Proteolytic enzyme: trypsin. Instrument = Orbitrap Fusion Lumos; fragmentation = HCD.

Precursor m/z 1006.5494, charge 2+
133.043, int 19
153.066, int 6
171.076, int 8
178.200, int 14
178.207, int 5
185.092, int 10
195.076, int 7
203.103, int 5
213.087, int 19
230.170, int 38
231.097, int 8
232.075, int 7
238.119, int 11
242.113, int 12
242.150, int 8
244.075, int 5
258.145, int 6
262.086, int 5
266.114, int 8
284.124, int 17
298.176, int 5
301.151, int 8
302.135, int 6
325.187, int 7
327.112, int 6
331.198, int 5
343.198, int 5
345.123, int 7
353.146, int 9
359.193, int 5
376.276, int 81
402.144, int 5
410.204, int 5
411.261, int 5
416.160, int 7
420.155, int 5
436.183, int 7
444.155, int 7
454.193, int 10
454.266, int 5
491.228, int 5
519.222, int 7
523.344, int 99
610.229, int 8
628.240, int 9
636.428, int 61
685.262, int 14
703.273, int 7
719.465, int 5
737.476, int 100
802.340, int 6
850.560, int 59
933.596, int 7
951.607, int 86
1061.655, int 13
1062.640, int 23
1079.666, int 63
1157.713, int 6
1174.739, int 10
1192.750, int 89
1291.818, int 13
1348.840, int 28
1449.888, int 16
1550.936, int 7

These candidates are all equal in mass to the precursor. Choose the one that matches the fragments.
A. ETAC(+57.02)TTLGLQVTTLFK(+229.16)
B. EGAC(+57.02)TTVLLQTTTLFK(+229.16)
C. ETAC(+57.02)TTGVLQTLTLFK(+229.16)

Answer: C
How many b and y ions does each candidate match? 9 for A, 4 for B and 14 for C.

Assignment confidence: 0.99
Annotation: 133.043 -> immonium C(cam) | 203.103 -> a2 | 213.087 -> b2-H2O | 230.170 -> intact tag | 231.097 -> b2 | 232.075 -> internal-AC(+57.02) | 242.150 -> internal-LQ | 244.075 -> internal-C(+57.02)T-H2O | 258.145 -> internal-TGV | 262.086 -> internal-C(+57.02)T | 284.124 -> b3-H2O | 302.135 -> b3 | 325.187 -> internal-LQT-H2O | 343.198 -> internal-LQT | 359.193 -> internal-TTGV | 376.276 -> y1 | 420.155 -> internal-C(+57.02)TTG | 444.155 -> b4-H2O | 523.344 -> y2 | 636.428 -> y3 | 703.273 -> b7-H2O | 719.465 -> y4-H2O | 737.476 -> y4 | 802.340 -> b8-H2O | 850.560 -> y5 | 933.596 -> y6-H2O | 951.607 -> y6 | 1061.655 -> y7-H2O | 1062.640 -> y7-NH3 | 1079.666 -> y7 | 1174.739 -> y8-H2O | 1192.750 -> y8 | 1291.818 -> y9 | 1348.840 -> y10 | 1449.888 -> y11 | 1550.936 -> y12